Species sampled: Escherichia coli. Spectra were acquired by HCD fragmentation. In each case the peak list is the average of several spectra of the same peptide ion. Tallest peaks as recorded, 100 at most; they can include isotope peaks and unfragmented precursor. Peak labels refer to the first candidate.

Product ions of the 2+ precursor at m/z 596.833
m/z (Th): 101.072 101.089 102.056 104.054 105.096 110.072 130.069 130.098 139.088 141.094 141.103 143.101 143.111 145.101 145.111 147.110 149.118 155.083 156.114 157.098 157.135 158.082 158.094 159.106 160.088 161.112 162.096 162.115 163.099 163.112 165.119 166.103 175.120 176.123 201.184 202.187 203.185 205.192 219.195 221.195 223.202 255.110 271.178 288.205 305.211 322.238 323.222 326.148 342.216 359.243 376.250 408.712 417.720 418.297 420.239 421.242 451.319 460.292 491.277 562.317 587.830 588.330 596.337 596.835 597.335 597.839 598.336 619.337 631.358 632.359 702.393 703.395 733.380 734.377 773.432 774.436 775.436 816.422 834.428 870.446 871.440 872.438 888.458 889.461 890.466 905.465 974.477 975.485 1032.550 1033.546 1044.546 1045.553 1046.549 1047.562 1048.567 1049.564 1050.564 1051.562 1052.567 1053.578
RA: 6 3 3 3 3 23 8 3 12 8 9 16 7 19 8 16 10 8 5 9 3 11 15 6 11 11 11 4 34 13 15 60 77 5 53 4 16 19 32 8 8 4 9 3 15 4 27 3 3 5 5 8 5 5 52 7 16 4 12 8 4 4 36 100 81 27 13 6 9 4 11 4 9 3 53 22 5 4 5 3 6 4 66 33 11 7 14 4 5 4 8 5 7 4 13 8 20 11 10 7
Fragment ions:
y1 +R	175.12
y2 +L	288.21
y3 +A	359.24
y4 +T	460.29
y6 +GN	631.36
y7 +A	702.39
y8 +A	773.43
b1 +[iTRAQ8plex]-D	420.24
b2 +A	491.28
b3 +A	562.32
b4 +G	619.34
b5 +N	733.38
b6 +T	834.43
b7 +A	905.47
y1-17	158.09
y2-17	271.18
y3-17	342.22
b6-18	816.42
precursor-18^2	587.83
precursor-17^2	588.33
precursor^2	596.84
intact tag	305.21
y1+i	176.12
b1+i	421.24
precursor^2+i	597.34
precursor^2+2i	597.84
precursor^2+3i	598.34
y6+i	632.36
y7+i	703.40
b5+i	734.38
y8+i	774.44
y8+2i	775.44
Ranked matches:
1) [iTRAQ8plex]-DAAGNTALR (0.99)
Modifications: an iTRAQ 8-plex tag on the N-terminus
Chemical formula: C42[13C]7H85N16[15N]O17
Monoisotopic mass: 1191.6515 Da
Source protein: Glycine dehydrogenase (decarboxylating) (gcvP, P33195)
Position in protein: 307-315
Organism: Escherichia coli
Order not fixed by the main ion series: none